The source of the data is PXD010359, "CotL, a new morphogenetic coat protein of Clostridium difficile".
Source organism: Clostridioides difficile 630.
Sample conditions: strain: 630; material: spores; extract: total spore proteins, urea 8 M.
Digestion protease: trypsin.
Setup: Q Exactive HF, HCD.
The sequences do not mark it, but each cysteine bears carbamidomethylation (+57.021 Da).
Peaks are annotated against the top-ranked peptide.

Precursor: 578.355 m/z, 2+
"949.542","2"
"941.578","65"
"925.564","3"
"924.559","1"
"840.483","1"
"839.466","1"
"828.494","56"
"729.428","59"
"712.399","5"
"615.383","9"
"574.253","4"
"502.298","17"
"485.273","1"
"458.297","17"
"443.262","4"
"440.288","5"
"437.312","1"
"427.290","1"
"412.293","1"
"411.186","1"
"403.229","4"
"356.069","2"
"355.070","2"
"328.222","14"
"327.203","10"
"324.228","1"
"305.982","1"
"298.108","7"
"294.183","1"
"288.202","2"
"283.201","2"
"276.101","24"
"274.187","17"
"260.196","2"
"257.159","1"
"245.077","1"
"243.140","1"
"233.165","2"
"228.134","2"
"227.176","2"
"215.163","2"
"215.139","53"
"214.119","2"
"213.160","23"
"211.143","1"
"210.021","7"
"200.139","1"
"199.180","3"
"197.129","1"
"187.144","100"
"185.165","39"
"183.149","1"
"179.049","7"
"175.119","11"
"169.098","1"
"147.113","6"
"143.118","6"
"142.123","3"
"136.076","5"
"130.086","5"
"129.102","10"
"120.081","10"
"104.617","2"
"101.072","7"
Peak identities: 175.12 y1 | 185.17 int. IV-CO | 187.14 a2 | 197.13 b2-H2O | 199.18 int. II-CO | 200.14 int. NI-CO | 213.16 int. IV | 214.12 int. VN | 215.14 b2 | 227.18 int. II | 228.13 int. NI | 257.16 y2-NH3 | 274.19 y2 | 327.20 int. IVN | 328.22 b3 | 403.23 y3 | 427.29 b4 | 440.29 int. IIVN | 485.27 y4-NH3 | 502.30 y4 | 615.38 y5 | 712.40 y6-NH3 | 729.43 y6 | 828.49 y7 | 924.56 y8-NH3 | 941.58 y8
Proposed sequence: TIIVNIVEVR (90%)
Elemental formula: C52H94N14O15 | Monoisotopic mass: 1154.7023 Da | Share of listed intensity explained: 76% | Backbone bonds with an ion: 8 of 9 | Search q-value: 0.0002 | Organism: Clostridioides difficile | Observed mass: 1154.695 Da